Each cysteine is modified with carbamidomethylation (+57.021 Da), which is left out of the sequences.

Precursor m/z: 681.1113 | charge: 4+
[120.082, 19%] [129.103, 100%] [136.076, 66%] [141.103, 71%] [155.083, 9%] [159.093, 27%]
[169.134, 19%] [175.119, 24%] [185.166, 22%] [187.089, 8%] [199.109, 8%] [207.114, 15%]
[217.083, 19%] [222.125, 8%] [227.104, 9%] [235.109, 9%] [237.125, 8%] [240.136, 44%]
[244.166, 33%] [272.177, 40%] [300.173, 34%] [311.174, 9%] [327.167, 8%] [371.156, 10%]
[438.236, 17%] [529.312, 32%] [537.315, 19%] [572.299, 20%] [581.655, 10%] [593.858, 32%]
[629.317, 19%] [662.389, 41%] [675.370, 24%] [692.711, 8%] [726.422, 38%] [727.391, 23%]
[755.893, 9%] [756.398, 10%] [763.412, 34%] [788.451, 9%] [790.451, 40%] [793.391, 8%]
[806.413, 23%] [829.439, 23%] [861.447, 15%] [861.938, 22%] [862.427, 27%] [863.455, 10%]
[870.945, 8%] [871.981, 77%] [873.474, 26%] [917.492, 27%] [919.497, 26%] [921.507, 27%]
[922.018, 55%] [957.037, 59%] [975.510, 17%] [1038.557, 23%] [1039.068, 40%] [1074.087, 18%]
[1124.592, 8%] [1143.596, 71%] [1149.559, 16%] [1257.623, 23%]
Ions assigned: 175.119: y1 +R | 537.315: y9++ | 593.858: y10++ +L | 662.389: y11++ +H | 726.422: y12++ +Q | 790.451: y13++ +Q | 871.981: y14++ +Y | 581.655: y14+++ | 921.507: y15++ +V | 957.037: y16++ +A | 1038.557: y17++ +Y | 692.711: y17+++ | 1074.087: y18++ +A | 1124.592: y19++ +T | 863.455: y14-NH3++ | 240.136: b2-H2O | 327.167: b3-H2O | 120.082: immonium F | 136.076: immonium Y | 1039.068: y17++ isotope
Candidates, best first:
- EKSETAYAVYQQHLANRPITVFR (99%)
Modifications: none
Chemical formula: C122H189N35O36
Calculated mass: 2720.4034 Da
Mass error: +4.6 ppm
Backbone bonds with an ion: 12 of 22
Measured neutral mass: 2720.416 Da
Order not shown by the fragments: E1-E4, A15-F22

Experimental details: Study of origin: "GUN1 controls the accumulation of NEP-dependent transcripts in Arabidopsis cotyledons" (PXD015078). Sample from Arabidopsis thaliana. Sample conditions: strain: Col-0; genotype: wild type; material: seedlings (cotyledons); treatment: lincomycin; time: 6 days after sowing; extract: soluble protein fraction. Cleavage enzyme: trypsin. Source instrument: Q Exactive.